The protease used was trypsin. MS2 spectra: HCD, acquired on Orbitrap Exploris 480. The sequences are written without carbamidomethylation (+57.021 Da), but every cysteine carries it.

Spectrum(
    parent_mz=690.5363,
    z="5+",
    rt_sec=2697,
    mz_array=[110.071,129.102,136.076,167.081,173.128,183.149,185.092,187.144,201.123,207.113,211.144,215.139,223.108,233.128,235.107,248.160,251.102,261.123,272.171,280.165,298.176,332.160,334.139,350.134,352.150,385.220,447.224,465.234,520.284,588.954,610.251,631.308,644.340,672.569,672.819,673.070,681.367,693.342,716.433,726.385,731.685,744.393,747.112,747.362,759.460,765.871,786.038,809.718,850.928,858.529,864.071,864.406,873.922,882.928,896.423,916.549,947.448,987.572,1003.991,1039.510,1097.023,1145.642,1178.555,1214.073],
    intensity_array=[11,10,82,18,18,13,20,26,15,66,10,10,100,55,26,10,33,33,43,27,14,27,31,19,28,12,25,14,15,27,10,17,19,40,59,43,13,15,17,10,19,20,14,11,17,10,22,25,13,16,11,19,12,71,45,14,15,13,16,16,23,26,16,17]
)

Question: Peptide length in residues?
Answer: The peptide is 29 residues long.

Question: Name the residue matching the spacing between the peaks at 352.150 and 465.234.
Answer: The two peaks differ by 113.084; this matches leucine or isoleucine (L/I), residue mass 113.084.

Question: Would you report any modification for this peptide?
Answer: Yes, report oxidation on M23.

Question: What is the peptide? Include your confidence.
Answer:
1. SYTLPSLPYAYDALEPHFDKQTM(ox)EIHHTK | 99%

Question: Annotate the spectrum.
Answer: 248.160 is y(2) +TK; 385.220 is y(3) +H; 765.871 is y(12)++; 882.928 is y(14)++ +PH; 588.954 is y(14)+++; 947.448 is y(15)++ +E; 1003.991 is y(16)++ +L; 1039.510 is y(17)++ +A; 693.342 is y(17)+++; 1097.023 is y(18)++ +D; 731.685 is y(18)+++; 1178.555 is y(19)++ +Y; 786.038 is y(19)+++; 1214.073 is y(20)++ +A; 809.718 is y(20)+++; 864.071 is y(21)+++ +Y; 896.423 is y(22)+++ +P; 251.102 is b(2) +SY; 352.150 is b(3) +T; 465.234 is b(4) +L; 129.102 is y(1)-H2O; 850.928 is y(14)-CH4SO++; 873.922 is y(14)-H2O++; 334.139 is b(3)-H2O; 447.224 is b(4)-H2O; 631.308 is b(6)-H2O; 744.393 is b(7)-H2O; 223.108 is a(2); 167.081 is int(PS-H2O); 173.128 is int(SL-CO); 183.149 is int(LP-CO); 185.092 is int(PS); 187.144 is int(TL-CO); 201.123 is int(SL); 211.144 is int(LP); 215.139 is int(TL); 233.128 is int(PY-CO); 261.123 is int(PY); 280.165 is int(LPS-H2O); 298.176 is int(LPS); 332.160 is int(PYA); 350.134 is int(AYD); 610.251 is int(PYAYD); 110.071 is imm. H; 136.076 is imm. Y; 864.406 is y(21)+++ iso1
Apparently also in the isolation window: SFGTEVTVIEGLK (2+), giving 235.107 is b(2); 759.460 is y(7); 858.529 is y(8); 987.572 is y(9); 1145.642 is y(11)